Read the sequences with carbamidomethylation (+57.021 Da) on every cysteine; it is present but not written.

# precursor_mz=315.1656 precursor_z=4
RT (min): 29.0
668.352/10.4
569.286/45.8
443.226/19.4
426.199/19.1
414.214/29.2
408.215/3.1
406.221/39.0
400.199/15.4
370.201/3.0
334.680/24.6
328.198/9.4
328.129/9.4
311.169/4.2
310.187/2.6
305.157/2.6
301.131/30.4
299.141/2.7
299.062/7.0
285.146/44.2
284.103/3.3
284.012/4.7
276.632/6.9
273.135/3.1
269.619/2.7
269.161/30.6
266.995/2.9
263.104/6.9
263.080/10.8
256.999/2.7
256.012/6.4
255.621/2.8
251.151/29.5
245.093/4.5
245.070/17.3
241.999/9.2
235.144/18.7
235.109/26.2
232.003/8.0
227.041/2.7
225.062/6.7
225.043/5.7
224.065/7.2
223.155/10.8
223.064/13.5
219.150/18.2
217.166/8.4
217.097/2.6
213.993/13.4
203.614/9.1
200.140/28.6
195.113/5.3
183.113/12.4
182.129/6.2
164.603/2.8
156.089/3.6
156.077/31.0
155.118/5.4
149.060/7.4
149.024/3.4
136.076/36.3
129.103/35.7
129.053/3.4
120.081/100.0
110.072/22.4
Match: KAQDFVYHLH
Confidence: 99%
Other candidates: none in contention
Modified residues: none; Monoisotopic mass: 1256.6302 Da; Precursor error: +2.4 ppm; Backbone bonds with an ion: 8 of 9; Protein match: LIM/homeobox protein Lhx4 (LHX4, Q969G2); Protein positions: 104-113; Taxon: Homo sapiens; Precursor neutral mass: 1256.633 Da
Ion assignments: 120.08 [Imm-F]; 569.29 [y4]; 285.15 [y4++]; 406.22 [y3]; 136.08 [y3+++]; 156.08 [y1]; 269.16 [y2]; 301.13 [internal YH]; 251.15 [y2-H2O]; 414.21 [internal YHL]; 200.14 [b2]; 235.11 [internal DF-CO]; 334.68 [y5++]; 110.07 [Imm-H]; 443.23 [b4]; 426.20 [b4-NH3]; 400.20 [internal VYH]; 183.11 [b2-NH3]; 668.35 [y5]; 328.20 [b3]; 203.61 [y3++]; 263.10 [internal DF]; 182.13 [b2-H2O]; 311.17 [b3-NH3]; 156.09 [b3-NH3++]; 408.22 [y6++]; 273.14 [internal YH-CO]; 164.60 [b3++]; 310.19 [b3-H2O]

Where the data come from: Sample organism: Homo sapiens. The experiment used HCD for fragmentation.